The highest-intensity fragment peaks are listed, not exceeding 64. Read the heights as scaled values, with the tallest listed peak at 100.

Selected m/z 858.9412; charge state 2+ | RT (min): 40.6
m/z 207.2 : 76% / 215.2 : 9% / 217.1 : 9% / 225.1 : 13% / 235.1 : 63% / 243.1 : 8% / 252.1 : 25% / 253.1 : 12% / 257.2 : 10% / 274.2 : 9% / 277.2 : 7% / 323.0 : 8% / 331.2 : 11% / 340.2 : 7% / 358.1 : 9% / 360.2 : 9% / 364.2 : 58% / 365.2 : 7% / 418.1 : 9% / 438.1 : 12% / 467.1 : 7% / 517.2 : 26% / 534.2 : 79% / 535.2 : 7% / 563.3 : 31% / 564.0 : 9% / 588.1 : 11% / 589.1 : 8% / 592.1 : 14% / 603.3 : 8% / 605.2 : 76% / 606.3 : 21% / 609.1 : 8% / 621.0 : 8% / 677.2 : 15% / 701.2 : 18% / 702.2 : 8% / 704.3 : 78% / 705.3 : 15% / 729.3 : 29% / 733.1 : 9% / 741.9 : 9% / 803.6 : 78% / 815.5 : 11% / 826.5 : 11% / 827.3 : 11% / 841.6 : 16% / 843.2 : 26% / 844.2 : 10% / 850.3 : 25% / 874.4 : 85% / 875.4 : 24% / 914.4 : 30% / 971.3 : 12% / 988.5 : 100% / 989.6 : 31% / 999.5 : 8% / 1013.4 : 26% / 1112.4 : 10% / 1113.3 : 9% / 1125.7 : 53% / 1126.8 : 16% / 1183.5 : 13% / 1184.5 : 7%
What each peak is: 274.2 is y2 +VR; 534.2 is y4 +PY; 605.2 is y5 +A; 704.3 is y6 +V; 803.6 is y7 +V; 874.4 is y8 +A; 438.1 is y8 2+; 988.5 is y9 +N; 1125.7 is y10 +H; 563.3 is y10 2+; 621.0 is y11 2+ +D; 741.9 is y13 2+ +EL; 235.1 is b2 +SF; 364.2 is b3 +E; 592.1 is b5 +LD; 729.3 is b6 +H; 843.2 is b7 +N; 914.4 is b8 +A; 1013.4 is b9 +V; 1112.4 is b10 +V; 1183.5 is b11 +A; 257.2 is y2-NH3; 517.2 is y4-NH3; 217.1 is b2-H2O; 207.2 is a2; 701.2 is a6; 365.2 is b3 13C; 535.2 is y4 13C; 606.3 is y5 13C; 705.3 is y6 13C; 844.2 is b7 13C; 875.4 is y8 13C; 989.6 is y9 13C; 1126.8 is y10 13C; 1184.5 is b11 13C
Best candidate: SFELDHNAVVAPYVR [99%]
Modified residues: none; Calculated monoisotopic mass: 1715.8631 Da; Error: +2.8 ppm; Bond coverage: 11 of 14; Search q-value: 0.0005; Source protein: S-ribosylhomocysteine lyase (luxS, O34667); Protein positions: 6-20; Taxon: Bacillus subtilis; Termini: one end was not made by the enzyme; Order taken from the database: S1-F2, P12-Y13, V14-R15

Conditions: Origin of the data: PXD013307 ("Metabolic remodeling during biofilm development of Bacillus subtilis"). The origin of the sample is Bacillus subtilis subsp. subtilis NCIB 3610 = ATCC 6051 = DSM 10. The sample: strain: NCIB 3610; material: pellicle biofilm cells; time: 32 h. Digestion was done with trypsin. Fragmented by HCD. Fragment masses are of low resolution, good to about 0.5 m/z.